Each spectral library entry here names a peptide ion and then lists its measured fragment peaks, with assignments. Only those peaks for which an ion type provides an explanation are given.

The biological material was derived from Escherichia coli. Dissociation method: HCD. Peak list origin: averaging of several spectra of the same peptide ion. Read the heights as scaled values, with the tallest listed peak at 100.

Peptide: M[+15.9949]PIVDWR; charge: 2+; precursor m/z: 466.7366
picco 175.117: 16 [y(1)]
picco 181.095: 9 [b(2)-64]
picco 217.099: 5 [a(2)]
picco 245.093: 5 [b(2)]
picco 294.180: 6 [b(3)-64]
picco 358.177: 8 [b(3)]
picco 361.195: 100 [y(2)]
picco 393.216: 6 [y(6)^2]
picco 434.733: 31 [precursor-64^2]
picco 476.221: 17 [y(3)]
picco 508.271: 29 [b(5)-64]
picco 557.277: 4 [y(4)-18]
picco 575.288: 22 [y(4)]
picco 688.368: 23 [y(5)]
picco 785.421: 21 [y(6)]
Reliability: 0.99

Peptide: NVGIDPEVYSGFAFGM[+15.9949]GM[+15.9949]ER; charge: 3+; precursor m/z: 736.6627
picco 120.081: 100 [imm F]
picco 136.076: 39 [imm Y]
picco 186.124: 93 [a(2)]
picco 199.107: 6 [PE-28 internal]
picco 214.120: 44 [b(2)]
picco 227.103: 29 [PE internal]
picco 271.140: 21 [b(3)]
picco 292.129: 6 [SGF internal]
picco 342.130: 21 [DPE internal]
picco 441.198: 8 [DPEV internal]
picco 499.253: 7 [b(5)]
picco 508.220: 11 [y(4)]
picco 648.277: 28 [y(6)-64]
picco 712.276: 53 [y(6)]
picco 725.351: 11 [b(7)]
picco 795.351: 34 [y(7)-64]
picco 796.344: 7 [y(7)-64 iso1]
picco 807.396: 7 [b(8)-17]
picco 824.411: 20 [b(8)]
picco 859.343: 28 [y(7)]
picco 866.375: 10 [y(8)-64]
picco 930.375: 22 [y(8)]
picco 1013.440: 7 [y(9)-64]
picco 1134.468: 9 [y(10)]
picco 1221.501: 9 [y(11)]
Reliability: 0.99